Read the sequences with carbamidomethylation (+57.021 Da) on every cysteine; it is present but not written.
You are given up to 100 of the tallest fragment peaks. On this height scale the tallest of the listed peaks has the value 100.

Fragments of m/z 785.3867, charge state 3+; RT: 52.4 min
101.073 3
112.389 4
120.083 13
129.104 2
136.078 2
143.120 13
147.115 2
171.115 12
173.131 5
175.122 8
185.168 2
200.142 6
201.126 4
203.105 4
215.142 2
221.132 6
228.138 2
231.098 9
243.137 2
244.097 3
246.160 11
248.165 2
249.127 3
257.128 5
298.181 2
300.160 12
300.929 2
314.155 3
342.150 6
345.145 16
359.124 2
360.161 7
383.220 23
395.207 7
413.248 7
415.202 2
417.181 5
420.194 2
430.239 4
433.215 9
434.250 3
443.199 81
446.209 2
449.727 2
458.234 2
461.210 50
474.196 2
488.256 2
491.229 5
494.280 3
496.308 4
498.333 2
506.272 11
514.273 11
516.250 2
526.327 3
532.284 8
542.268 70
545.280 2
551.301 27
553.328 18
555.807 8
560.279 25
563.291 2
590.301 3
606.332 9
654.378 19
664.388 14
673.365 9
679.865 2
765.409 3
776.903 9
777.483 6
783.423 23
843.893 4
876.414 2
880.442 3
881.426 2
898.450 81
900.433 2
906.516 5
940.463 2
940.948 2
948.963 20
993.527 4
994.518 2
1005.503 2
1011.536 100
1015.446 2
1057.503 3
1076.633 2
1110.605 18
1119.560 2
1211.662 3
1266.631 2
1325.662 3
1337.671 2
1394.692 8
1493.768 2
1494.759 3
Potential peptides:
1. TENIPLSINDLEHAYCHAEK, high, 90%
Mods: only the fixed ones
Chemical formula: C101H156N28O35S
Monoisotopic mass: 2353.1009 Da
Error: +15.9 ppm
Matched intensity: 7%
Bonds covered: 7 of 19
Protein: Esterase (CNY62_02910, A0A1D2LPE5)
Location: 165-184
Species: Brochothrix thermosphacta
Observed mass: 2353.138 Da
Order not shown by the fragments: T1-E2, S7-E12, H13-E19
Annotated peaks: 147.115 y1, 1015.446 y8, 843.893 y14^2, 900.433 y15^2, 948.963 y16^2, 1005.503 y17^2, 231.098 b2, 345.145 b3, 458.234 b4, 129.104 y1-H2O, 203.105 a2, 136.078 imm. Y

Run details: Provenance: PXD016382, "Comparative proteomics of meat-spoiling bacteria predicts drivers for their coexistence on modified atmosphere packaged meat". Proteolysis was carried out with trypsin. Peptides were fragmented with HCD and the spectra were recorded on Q Exactive HF-X.